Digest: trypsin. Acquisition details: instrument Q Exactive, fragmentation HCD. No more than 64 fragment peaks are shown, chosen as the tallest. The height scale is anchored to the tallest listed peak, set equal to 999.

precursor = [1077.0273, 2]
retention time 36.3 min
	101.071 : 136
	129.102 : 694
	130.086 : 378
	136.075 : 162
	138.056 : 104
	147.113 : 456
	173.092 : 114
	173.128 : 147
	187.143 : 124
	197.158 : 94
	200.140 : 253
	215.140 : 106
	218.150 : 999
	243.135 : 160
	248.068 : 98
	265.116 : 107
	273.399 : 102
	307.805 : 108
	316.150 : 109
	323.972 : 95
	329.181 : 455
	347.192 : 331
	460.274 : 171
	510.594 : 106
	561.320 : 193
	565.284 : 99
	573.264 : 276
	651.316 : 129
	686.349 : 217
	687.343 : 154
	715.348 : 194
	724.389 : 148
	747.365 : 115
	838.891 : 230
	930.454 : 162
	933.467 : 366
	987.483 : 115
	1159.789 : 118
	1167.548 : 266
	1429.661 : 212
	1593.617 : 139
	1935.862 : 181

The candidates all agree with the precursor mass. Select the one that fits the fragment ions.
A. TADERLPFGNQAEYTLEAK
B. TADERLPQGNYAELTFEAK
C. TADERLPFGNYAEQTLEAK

(A)
Ion types: b and y; matched: 14 for A, 7 for B and 11 for C.

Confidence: firm
Ions assigned:
y1	147.11
y2	218.15
y3	347.19
y4	460.27
y5	561.32
y6	724.39
y16++	933.47
b2	173.09
b5	573.26
b6	686.35
b8	930.45
b9	987.48
b13	1429.66
b13++	715.35
y1-H2O	129.10
y1-NH3	130.09
y2-H2O	200.14
y3-H2O	329.18
b15-NH3++	838.89
int TL-CO	187.14
int TL	215.14
int LE	243.14
int YT	265.12
immonium Q	101.07
immonium Y	136.08